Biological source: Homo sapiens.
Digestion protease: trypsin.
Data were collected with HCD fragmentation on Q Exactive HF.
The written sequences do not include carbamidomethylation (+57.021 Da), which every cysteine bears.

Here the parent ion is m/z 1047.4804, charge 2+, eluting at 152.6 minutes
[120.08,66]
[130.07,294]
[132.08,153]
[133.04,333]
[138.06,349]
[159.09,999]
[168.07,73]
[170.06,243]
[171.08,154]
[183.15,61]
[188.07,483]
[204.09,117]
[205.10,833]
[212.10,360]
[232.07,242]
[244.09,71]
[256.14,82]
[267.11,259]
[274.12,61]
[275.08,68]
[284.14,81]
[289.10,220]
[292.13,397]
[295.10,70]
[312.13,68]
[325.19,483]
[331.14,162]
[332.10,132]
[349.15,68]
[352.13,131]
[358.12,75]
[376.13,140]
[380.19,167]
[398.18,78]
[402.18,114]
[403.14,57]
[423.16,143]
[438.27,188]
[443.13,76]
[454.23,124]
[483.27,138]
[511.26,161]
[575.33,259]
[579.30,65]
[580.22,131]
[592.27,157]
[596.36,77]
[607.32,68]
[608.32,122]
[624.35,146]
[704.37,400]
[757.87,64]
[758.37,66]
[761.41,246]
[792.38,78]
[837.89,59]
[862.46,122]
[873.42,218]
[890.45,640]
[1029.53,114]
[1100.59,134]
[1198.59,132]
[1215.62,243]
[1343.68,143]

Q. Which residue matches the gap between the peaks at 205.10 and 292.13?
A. A gap of 87.03 fits serine (S), residue mass 87.03.

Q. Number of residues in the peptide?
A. Residue count: 18.

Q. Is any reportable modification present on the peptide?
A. No, nothing to report.

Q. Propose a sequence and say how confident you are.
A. WPNLIHEPLDQGNCAGSW, probability 0.99

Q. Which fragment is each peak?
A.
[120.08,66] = unknown
[130.07,294] = unknown
[132.08,153] = unknown
[133.04,333] = imm. C(cam)
[138.06,349] = unknown
[159.09,999] = imm. W
[168.07,73] = unknown
[170.06,243] = unknown
[171.08,154] = unknown
[183.15,61] = unknown
[188.07,483] = unknown
[204.09,117] = unknown
[205.10,833] = y(1)
[212.10,360] = int. PN
[232.07,242] = int. CA
[244.09,71] = int. DQ
[256.14,82] = a(2)
[267.11,259] = int. HE
[274.12,61] = y(2)-H2O
[275.08,68] = int. NC
[284.14,81] = b(2)
[289.10,220] = int. CAG
[292.13,397] = y(2)
[295.10,70] = unknown
[312.13,68] = unknown
[325.19,483] = int. PNL
[331.14,162] = y(3)-H2O
[332.10,132] = int. GNC
[349.15,68] = y(3)
[352.13,131] = unknown
[358.12,75] = unknown
[376.13,140] = int. CAGS
[380.19,167] = int. IHE
[398.18,78] = b(3)
[402.18,114] = y(4)-H2O
[403.14,57] = int. GNCA
[423.16,143] = unknown
[438.27,188] = int. PNLI
[443.13,76] = unknown
[454.23,124] = int. PLDQ
[483.27,138] = a(4)
[511.26,161] = b(4)
[575.33,259] = int. PNLIH
[579.30,65] = unknown
[580.22,131] = y(5)
[592.27,157] = unknown
[596.36,77] = a(5)
[607.32,68] = b(5)-NH3
[608.32,122] = b(10)²⁺
[624.35,146] = b(5)
[704.37,400] = int. PNLIHE
[757.87,64] = b(13)²⁺
[758.37,66] = b(13)²⁺ isotope
[761.41,246] = b(6)
[792.38,78] = unknown
[837.89,59] = b(14)²⁺
[862.46,122] = a(7)
[873.42,218] = b(7)-NH3
[890.45,640] = b(7)
[1029.53,114] = unknown
[1100.59,134] = b(9)
[1198.59,132] = b(10)-NH3
[1215.62,243] = b(10)
[1343.68,143] = b(11)

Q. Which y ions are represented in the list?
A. y1, y2, y3 and y5.